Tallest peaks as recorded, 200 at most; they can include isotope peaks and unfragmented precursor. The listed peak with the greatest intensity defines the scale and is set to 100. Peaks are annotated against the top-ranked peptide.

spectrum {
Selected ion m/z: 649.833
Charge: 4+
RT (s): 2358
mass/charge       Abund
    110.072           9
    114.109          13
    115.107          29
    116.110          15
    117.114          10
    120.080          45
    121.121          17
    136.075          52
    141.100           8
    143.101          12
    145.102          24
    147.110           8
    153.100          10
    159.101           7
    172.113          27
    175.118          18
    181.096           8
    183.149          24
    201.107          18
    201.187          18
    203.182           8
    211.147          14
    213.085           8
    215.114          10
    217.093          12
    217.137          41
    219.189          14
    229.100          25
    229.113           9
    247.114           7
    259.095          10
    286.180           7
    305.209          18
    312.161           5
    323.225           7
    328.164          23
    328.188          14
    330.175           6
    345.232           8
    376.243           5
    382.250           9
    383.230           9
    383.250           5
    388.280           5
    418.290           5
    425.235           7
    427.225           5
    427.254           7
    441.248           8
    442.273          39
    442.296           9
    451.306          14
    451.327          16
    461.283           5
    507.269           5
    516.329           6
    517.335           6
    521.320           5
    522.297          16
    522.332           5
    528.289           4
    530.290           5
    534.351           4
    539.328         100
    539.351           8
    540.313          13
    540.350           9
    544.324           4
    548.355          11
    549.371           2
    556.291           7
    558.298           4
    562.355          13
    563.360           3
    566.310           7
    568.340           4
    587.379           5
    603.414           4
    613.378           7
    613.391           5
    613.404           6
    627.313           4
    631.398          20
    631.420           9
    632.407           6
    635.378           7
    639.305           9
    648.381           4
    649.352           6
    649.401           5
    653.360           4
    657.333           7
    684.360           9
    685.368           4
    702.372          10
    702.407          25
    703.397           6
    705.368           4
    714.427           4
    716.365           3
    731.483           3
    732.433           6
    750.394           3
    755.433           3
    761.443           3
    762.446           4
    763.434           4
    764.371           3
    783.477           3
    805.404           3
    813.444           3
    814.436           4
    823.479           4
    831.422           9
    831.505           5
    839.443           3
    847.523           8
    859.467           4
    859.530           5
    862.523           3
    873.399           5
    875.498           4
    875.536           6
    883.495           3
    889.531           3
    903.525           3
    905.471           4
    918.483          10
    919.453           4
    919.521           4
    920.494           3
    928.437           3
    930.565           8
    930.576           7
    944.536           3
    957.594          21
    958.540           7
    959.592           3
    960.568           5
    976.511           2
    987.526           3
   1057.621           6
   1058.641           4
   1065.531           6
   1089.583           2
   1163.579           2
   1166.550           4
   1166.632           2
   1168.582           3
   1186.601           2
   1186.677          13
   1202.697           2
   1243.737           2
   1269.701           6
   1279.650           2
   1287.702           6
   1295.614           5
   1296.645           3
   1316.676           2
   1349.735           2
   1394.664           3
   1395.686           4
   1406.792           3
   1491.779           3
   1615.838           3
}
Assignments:
* 175.118 = y1
* 345.232 = y3
* 442.273 = y4
* 539.328 = y5
* 702.407 = y6
* 831.422 = y7
* 918.483 = y8
* 1065.531 = y9
* 1166.550 = y10
* 1295.614 = y11
* 1394.664 = y12
* 875.536 = b5
* 1202.697 = b8
* 883.495 = b13++
* 215.114 = y2-NH3
* 328.188 = y3-NH3
* 522.297 = y5-NH3
* 813.444 = y7-H2O
* 814.436 = y7-NH3
* 639.305 = y11-H2O++
* 425.235 = b4-H2O
* 217.137 = a2
* 847.523 = a5
* 328.164 = internal PMV
* 613.391 = internal PTK[+304.2054]-H2O
* 631.398 = internal PTK[+304.2054]
* 657.333 = internal PMVVET
* 762.446 = internal TK[+304.2054]PM
* 136.075 = immonium Y
* 305.209 = tag ion
* 114.109 = reporter ion
* 115.107 = reporter ion
* 116.110 = reporter ion
* 117.114 = reporter ion
* 121.121 = reporter ion
* 632.407 = internal PTK[+304.2054] isotope
* 1395.686 = y12 isotope
Peptide: MIPTK[+304.2054]PMVVETFSEYPPLGR 99%
PTMs: an iTRAQ 8-plex tag on K5; Formula: C112[13C]7H190N27[15N]O32S2; Explained intensity: 39%; Bonds covered: 12 of 19; Observed mass: 2595.303 Da; Order not fixed by the main ion series: M1-K5, P6-V8, L18-G19

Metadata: Material from Arachis hypogaea was analysed. Recorded for this sample: run type: fraction series; material: shell; extract: high-pH reversed-phase peptide fraction; itraq channels: mixed treatment conditions. Peptides were produced with trypsin as the protease. The instrument in this experiment was TripleTOF 5600.